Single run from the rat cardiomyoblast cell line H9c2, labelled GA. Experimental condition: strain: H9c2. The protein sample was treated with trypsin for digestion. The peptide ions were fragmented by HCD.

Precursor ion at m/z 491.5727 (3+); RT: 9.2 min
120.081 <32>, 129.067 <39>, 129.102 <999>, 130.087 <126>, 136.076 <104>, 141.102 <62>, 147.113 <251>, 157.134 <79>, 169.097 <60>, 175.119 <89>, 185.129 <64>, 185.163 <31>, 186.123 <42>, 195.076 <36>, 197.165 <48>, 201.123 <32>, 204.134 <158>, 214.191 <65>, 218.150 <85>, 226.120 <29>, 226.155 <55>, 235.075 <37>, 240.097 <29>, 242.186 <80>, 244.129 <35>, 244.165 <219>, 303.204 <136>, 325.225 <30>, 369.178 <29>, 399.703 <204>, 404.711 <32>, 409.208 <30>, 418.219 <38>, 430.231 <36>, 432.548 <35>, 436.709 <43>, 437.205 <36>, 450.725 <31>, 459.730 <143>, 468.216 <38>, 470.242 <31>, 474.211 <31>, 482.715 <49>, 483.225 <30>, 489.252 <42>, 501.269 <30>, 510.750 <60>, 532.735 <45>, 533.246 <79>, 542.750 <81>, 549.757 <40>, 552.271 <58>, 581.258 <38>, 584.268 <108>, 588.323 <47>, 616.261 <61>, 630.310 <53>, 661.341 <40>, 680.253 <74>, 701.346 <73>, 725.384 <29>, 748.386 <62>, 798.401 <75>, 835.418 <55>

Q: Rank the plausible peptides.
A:
* LKM(+15.99)PDM(+15.99)HVNMPK: firm, 99%

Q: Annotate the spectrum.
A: y1-H2O = 129.10, y1-NH3 = 130.09, y1 = 147.11, a2 = 214.19, y2-H2O = 226.16, b2 = 242.19, y2 = 244.17, b3-CH4SO = 325.23, y7-CH4SO(2+) = 404.71, y7(2+) = 436.71, precursor-CH4SO(3+) = 470.24, y4 = 489.25, y9-CH4SO(2+) = 510.75, y9(2+) = 542.75, b9(2+) = 549.76, b5-NH3 = 584.27, y5 = 588.32, y10(2+) = 616.26, y6 = 725.38

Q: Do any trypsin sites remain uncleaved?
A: Yes, 1; the enzyme did not cut after K2.